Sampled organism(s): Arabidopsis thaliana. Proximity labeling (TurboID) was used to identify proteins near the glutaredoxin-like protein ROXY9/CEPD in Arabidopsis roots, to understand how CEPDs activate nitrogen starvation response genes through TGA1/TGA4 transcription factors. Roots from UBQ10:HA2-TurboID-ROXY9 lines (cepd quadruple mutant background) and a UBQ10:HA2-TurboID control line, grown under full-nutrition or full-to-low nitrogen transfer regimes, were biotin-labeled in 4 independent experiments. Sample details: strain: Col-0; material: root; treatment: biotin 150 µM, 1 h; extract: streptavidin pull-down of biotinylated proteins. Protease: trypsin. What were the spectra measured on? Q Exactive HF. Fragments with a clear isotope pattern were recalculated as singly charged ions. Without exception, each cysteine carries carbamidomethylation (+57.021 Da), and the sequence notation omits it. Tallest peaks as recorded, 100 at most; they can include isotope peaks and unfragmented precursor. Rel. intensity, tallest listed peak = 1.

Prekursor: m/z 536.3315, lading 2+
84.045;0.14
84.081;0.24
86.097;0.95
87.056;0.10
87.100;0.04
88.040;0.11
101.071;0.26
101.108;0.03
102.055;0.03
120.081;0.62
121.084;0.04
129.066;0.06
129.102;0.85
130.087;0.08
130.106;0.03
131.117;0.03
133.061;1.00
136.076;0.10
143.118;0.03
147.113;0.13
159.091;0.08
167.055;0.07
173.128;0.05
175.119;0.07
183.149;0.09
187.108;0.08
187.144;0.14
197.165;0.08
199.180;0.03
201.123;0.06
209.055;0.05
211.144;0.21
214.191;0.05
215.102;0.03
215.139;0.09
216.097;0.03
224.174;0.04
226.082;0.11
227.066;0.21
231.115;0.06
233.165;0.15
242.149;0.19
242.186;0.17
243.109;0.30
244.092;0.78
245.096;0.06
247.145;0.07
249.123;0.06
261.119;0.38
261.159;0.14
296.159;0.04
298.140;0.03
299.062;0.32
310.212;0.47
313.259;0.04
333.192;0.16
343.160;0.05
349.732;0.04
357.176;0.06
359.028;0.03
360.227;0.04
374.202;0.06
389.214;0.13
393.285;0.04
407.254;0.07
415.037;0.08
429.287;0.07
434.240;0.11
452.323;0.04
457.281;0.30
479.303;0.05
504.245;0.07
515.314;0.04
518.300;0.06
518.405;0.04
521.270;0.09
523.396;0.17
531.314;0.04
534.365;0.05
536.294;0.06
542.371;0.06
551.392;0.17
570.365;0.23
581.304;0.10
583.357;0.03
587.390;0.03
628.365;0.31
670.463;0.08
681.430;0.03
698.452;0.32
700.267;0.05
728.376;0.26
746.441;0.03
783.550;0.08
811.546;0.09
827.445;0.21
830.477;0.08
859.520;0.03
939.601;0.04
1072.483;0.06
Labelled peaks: [(84.045, "imm Q-NH3"), (84.081, "imm K-NH3"), (86.097, "imm L/I"), (87.056, "imm N"), (87.100, "imm L/I M+1"), (101.071, "imm Q"), (101.108, "a1"), (120.081, "imm F"), (121.084, "imm F M+1"), (133.061, "y1"), (214.191, "a2"), (224.174, "b2-H2O"), (242.186, "b2"), (243.109, "y2-H2O"), (244.092, "y2-NH3"), (245.096, "y2-NH3 M+1"), (261.119, "y2"), (310.212, "internal-PLV"), (349.732, "b6²⁺"), (357.176, "y3-NH3"), (360.227, "internal-LVF"), (374.202, "y3"), (389.214, "internal-FLQ"), (452.323, "b4"), (457.281, "internal-PLVF"), (504.245, "y4-NH3"), (521.270, "y4"), (523.396, "a5"), (534.365, "b5-NH3"), (551.392, "b5"), (570.365, "internal-PLVFL"), (670.463, "a6"), (681.430, "b6-NH3"), (698.452, "b6"), (783.550, "a7"), (811.546, "b7"), (830.477, "y7"), (939.601, "b8")]
Candidate peptides:
  KIPLVFLQN - 99%
Formula: C52H86N12O12
Calculated monoisotopic mass: 1070.6488 Da
Bonds covered: 6 of 8
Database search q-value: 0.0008
Measured neutral mass: 1070.648 Da
Specificity: one end was not made by the enzyme
Stretches of unproven order: K1-I2, P3-L4